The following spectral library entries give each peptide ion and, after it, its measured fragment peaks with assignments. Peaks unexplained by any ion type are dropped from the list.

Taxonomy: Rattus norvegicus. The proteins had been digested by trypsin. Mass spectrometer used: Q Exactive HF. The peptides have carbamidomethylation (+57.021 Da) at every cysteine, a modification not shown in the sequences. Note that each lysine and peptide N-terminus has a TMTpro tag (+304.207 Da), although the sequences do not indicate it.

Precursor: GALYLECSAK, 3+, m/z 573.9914
<pre>
136.076, 35 [immonium Y]
159.076, 1 [SA internal]
215.139, 2 [LE-CO internal]
220.075, 3 [CS-CO internal]
243.134, 5 [LE internal]
248.070, 2 [CS internal]
249.160, 3 [LY-CO internal]
277.155, 2 [LY internal]
290.081, 1 [EC internal]
305.214, 6 [whole tag]
362.236, 2 [b1]
385.214, 2 [y4(2+)]
405.278, 2 [a2]
433.273, 16 [b2]
451.320, 45 [y1]
518.362, 6 [a3]
522.357, 25 [y2]
546.357, 62 [b3]
591.379, 3 [y3-H2O]
609.389, 28 [y3]
681.426, 12 [a4]
709.421, 100 [b4]
769.420, 16 [y4]
794.510, 3 [a5]
822.504, 22 [b5]
880.451, 3 [y5-H2O]
898.462, 6 [y5]
923.550, 2 [a6]
951.547, 13 [b6]
</pre>
Match probability: 99%

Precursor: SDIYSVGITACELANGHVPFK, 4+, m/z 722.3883
<pre>
110.071, 8 [immonium H]
120.081, 5 [immonium F]
136.076, 28 [immonium Y]
143.118, 4 [GI-CO internal]
145.097, 2 [TA-CO internal]
159.113, 2 [SV-CO internal]
171.113, 2 [GI internal]
173.092, 1 [TA internal]
187.108, 2 [SV internal]
197.129, 2 [VP internal]
215.139, 2 [IT internal]
226.119, 3 [SVG-H2O internal]
244.129, 2 [SVG internal]
254.149, 3 [GIT-H2O internal]
272.161, 3 [GIT internal]
290.081, 2 [CE internal]
294.156, 1 [GHV internal]
305.215, 5 [whole tag]
309.131, 2 [NGH internal]
361.118, 2 [ACE internal]
380.168, 2 [ANGH internal]
392.247, 1 [b1]
403.164, 2 [CEL internal]
408.200, 2 [NGHV internal]
451.320, 19 [y1]
507.274, 21 [b2]
592.363, 3 [a3]
598.389, 6 [y2]
620.358, 40 [b3]
677.431, 2 [y3-H2O]
695.442, 100 [y3]
755.427, 3 [a4]
783.422, 27 [b4]
794.510, 14 [y4]
842.458, 3 [a5]
852.443, 44 [b5-H2O]
870.453, 34 [b5]
931.569, 2 [y5]
932.572, 2 [y5 isotope]
941.533, 1 [a6]
951.511, 13 [b6-H2O]
969.524, 7 [b6]
988.592, 1 [y6]
1008.536, 3 [b7-H2O]
1026.545, 33 [b7]
1102.640, 4 [y7]
1139.633, 2 [b8]
1173.672, 5 [y8]
1286.756, 4 [y9]
1415.802, 3 [y10]
</pre>
Match probability: 99%

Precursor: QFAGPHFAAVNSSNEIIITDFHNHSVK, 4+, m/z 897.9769
<pre>
110.071, 19 [immonium H]
120.081, 7 [immonium F]
226.119, 7 [AGP internal]
305.214, 6 [whole tag]
433.273, 6 [b1]
451.320, 39 [y1]
550.389, 17 [y2]
580.342, 5 [b2]
619.410, 15 [y3-H2O]
637.421, 23 [y3]
651.379, 11 [b3]
708.400, 44 [b4]
774.480, 21 [y4]
914.517, 46 [a6]
942.512, 91 [b6]
1025.584, 20 [y6]
1061.585, 29 [a7]
1089.580, 62 [b7]
1132.622, 5 [a8]
1160.618, 97 [b8]
1172.652, 27 [y7]
1203.659, 4 [a9]
1231.655, 100 [b9]
1287.679, 12 [y8]
1302.727, 8 [a10]
1330.725, 32 [b10]
1388.725, 30 [y9]
1444.766, 24 [b11]
1483.793, 6 [y10-H2O]
1501.810, 30 [y10]
1513.789, 5 [b12-H2O]
1531.799, 9 [b12]
1596.875, 4 [y11-H2O]
1600.819, 7 [b13-H2O]
1614.894, 27 [y11]
1618.831, 5 [b13]
1714.857, 7 [b14-H2O]
1727.979, 14 [y12]
1732.872, 9 [b14]
1857.022, 6 [y13]
1861.913, 48 [b15]
1957.977, 8 [b16-NH3]
1971.062, 8 [y14]
1974.999, 22 [b16]
2058.096, 12 [y15]
2088.082, 14 [b17]
2127.123, 5 [y16-H2O]
2145.127, 16 [y16]
2241.149, 13 [y17-H2O]
2259.171, 28 [y17]
2358.239, 17 [y18]
2411.255, 7 [y19-H2O]
2417.240, 5 [b20]
2429.276, 14 [y19]
2482.292, 13 [y20-H2O]
2500.315, 13 [y20]
2647.388, 7 [y21]
</pre>
Match probability: 99%